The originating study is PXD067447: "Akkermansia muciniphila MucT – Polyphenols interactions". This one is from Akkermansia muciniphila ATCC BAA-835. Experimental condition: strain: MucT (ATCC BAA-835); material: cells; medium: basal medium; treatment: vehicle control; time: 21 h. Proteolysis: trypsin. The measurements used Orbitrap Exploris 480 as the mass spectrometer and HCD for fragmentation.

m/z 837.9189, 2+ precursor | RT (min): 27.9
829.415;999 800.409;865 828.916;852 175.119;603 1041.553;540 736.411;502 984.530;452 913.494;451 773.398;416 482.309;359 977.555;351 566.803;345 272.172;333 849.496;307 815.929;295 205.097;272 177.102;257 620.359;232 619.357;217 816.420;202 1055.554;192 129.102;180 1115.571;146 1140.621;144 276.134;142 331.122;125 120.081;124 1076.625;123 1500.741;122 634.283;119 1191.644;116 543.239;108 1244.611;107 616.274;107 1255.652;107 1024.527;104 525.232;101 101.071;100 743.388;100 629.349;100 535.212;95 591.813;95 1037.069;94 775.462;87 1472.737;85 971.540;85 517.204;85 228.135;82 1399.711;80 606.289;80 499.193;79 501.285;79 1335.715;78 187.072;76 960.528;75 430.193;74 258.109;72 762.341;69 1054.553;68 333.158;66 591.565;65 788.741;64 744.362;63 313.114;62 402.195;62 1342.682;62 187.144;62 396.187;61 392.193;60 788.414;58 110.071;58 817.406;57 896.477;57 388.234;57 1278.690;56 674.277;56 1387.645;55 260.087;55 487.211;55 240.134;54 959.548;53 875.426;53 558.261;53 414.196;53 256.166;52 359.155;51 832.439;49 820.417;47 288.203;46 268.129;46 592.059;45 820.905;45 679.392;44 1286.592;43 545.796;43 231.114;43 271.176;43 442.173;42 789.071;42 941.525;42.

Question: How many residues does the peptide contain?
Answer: 16 residues in total.

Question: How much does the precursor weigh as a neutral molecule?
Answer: 1673.823 Da, the result of (m/z minus 1.00728) times 2.

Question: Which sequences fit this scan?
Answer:
* GFAGSDVQIGNM(+15.99)PLPR	99%

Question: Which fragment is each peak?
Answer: {"y1": 175.119, "y2": 272.172, "y4": 482.309, "y5": 629.349, "y6": 743.388, "y7": 800.409, "y8": 913.494, "y9": 1041.553, "y10": 1140.621, "y11": 1255.652, "y12": 1342.682, "y13": 1399.711, "b2": 205.097, "b3": 276.134, "b4": 333.158, "b6": 535.212, "b7": 634.283, "b8": 762.341, "b9": 875.426, "y6-CH4SO": 679.392, "y7-CH4SO": 736.411, "y8-CH4SO": 849.496, "y9-CH4SO": 977.555, "y9-NH3": 1024.527, "y10-CH4SO": 1076.625, "y11-CH4SO": 1191.644, "b6-H2O": 517.204, "b7-H2O": 616.274, "a2": 177.102, "a7": 606.289, "precursor-H2O^2+": 828.916, "int. VQ": 228.135, "int. GSD": 260.087, "int. AGSD": 331.122, "int. GSDV": 359.155, "int. SDVQ": 430.193, "immonium Q": 101.071, "immonium F": 120.081, "precursor-H2O^2+ isotope": 829.415}

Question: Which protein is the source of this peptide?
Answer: TonB-dependent receptor (Amuc_0336, B2UMW9), residues 129 to 144.

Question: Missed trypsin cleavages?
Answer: None were missed.